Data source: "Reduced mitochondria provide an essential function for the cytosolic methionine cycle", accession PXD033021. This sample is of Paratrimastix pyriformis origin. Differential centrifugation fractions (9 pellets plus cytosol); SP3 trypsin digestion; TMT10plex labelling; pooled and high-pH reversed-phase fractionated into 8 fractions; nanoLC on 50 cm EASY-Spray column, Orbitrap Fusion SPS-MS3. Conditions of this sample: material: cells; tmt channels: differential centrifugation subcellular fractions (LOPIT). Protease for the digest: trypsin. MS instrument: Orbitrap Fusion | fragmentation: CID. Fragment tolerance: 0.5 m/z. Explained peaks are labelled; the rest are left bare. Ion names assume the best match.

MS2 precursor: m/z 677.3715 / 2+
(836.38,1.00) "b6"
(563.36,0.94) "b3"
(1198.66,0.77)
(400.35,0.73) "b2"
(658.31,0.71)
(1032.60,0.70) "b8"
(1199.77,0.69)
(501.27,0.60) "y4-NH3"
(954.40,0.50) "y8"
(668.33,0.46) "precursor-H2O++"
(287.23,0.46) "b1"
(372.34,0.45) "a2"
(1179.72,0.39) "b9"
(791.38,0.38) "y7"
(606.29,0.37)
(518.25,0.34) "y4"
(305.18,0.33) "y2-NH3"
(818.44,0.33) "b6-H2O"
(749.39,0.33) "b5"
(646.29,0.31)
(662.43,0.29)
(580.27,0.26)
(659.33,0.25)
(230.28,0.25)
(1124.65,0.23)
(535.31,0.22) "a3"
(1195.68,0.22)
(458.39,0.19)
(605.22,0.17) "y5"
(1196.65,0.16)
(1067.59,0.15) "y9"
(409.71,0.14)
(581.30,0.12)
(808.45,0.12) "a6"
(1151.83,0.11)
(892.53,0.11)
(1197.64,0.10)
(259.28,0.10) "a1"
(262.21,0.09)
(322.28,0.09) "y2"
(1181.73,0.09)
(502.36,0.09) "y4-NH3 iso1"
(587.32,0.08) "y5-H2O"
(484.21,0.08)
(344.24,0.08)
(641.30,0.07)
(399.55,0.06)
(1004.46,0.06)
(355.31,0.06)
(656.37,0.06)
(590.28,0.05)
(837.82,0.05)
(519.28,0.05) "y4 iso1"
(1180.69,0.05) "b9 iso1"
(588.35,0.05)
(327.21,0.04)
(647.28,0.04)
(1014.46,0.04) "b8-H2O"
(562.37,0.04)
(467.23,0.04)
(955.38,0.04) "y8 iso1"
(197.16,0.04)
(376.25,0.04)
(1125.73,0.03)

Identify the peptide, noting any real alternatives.
[TMT6plex]-GLYDASPVFR
Estimated confidence: high

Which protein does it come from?
Narbonolide/10-deoxymethynolide synthase PikA1 (PAPYR_8948, A0ABQ8U9J5), residues 1546 to 1555.

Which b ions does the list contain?
b1, b2, b3, b5, b6, b8 and b9.

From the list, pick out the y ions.
y2, y4, y5, y7, y8 and y9.

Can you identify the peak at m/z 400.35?
The peak at m/z 400.35 is the ion b2, which here means the first 2 residues (GL), charge 1+.